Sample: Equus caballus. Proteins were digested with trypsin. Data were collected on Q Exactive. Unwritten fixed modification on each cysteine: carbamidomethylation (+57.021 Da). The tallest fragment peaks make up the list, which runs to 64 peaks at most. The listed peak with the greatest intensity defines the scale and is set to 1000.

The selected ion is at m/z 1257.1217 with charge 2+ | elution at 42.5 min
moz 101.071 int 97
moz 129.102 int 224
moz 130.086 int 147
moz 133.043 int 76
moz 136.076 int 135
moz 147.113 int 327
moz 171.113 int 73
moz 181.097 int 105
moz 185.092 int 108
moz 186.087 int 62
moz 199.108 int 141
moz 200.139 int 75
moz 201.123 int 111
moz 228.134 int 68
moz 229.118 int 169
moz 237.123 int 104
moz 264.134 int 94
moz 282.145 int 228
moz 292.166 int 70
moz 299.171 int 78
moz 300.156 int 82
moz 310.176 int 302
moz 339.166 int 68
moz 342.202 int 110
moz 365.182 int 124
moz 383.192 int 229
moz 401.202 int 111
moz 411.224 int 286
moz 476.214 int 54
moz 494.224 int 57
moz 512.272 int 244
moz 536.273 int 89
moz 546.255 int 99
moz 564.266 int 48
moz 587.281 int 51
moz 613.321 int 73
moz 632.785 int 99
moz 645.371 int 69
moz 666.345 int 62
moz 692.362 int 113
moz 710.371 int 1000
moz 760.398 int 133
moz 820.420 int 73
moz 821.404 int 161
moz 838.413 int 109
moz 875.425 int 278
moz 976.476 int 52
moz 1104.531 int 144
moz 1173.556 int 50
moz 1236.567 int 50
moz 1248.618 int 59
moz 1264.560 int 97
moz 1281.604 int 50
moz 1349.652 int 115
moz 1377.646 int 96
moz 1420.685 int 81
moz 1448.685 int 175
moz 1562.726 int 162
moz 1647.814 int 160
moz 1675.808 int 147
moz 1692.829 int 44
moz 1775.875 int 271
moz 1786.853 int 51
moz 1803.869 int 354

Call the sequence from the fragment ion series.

The precursor, m/z 1257.1217 with charge state 2+, has neutral mass 2512.229 Da.

y ladder, starting at 19.018 for water plus a proton, read from the C-terminus:
y1 147.113: +128.095 = K
y2 310.176: +163.063 = Y
y3 411.224: +101.048 = T
y4 512.272: +101.048 = T
y5 613.321: +101.049 = T
y6 710.371: +97.050 = P
The whole peptide (MH+) lies 1802.87 above the last y ion, matching unidentified residues

b series | from N-terminus | start H+ (1.007):
b2 229.118: +228.111 = tentatively D + L/I, or E + V, or M + P, order unknown
b3 342.202: +113.084 = L/I
b5 645.371: +303.169 = tentatively F + R, order unknown
b6 760.398: +115.027 = D
b7 875.425: +115.027 = D
b8 976.476: +101.051 = T
b9 1104.531: +128.055 = Q
b10 1264.560: +160.029 = C(+57.02)
b11 1377.646: +113.086 = L/I
b12 1448.685: +71.039 = A
b13 1562.726: +114.041 = N
b14 1675.808: +113.082 = L/I
b15 1803.869: +128.061 = Q

Putting the steps together: (228.111 Da)L(303.169 Da)DDTQCLANLQPTTTYK. This is not a full sequence. Mass does not tell L from I, so L stands for either.

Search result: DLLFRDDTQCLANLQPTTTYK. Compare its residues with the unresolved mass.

DL accounts for the 228.111 gap (calc. 228.111).
FR accounts for the 303.169 gap (calc. 303.170).
Calculated mass 2512.227 Da; observed 2512.229 Da.

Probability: 99%
Assignments: y1 = 147.113, y2 = 310.176, y3 = 411.224, y4 = 512.272, y5 = 613.321, y6 = 710.371, b2 = 229.118, b3 = 342.202, b5 = 645.371, b6 = 760.398, b7 = 875.425, b8 = 976.476, b9 = 1104.531, b10 = 1264.560, b10^2+ = 632.785, b11 = 1377.646, b12 = 1448.685, b13 = 1562.726, b14 = 1675.808, b14^2+ = 838.413, b15 = 1803.869, y1-H2O = 129.102, y1-NH3 = 130.086, y2-H2O = 292.166, y6-H2O = 692.362, y7-H2O = 820.420, y7-NH3 = 821.404, b15-NH3 = 1786.853, a2 = 201.123, a10 = 1236.567, a11 = 1349.652, a12 = 1420.685, a14 = 1647.814, a15 = 1775.875, parent-NH3^2+ = 1248.618, internal PT-CO = 171.113, internal PT-H2O = 181.097, internal AN = 186.087, internal PT = 199.108, internal NL-CO = 200.139, internal NL = 228.134, internal PTT-H2O = 282.145, internal LAN = 299.171, internal PTT = 300.156, internal PTTT = 401.202, internal PTTTY = 564.266, imm. Q = 101.071, imm. C(cam) = 133.043, imm. Y = 136.076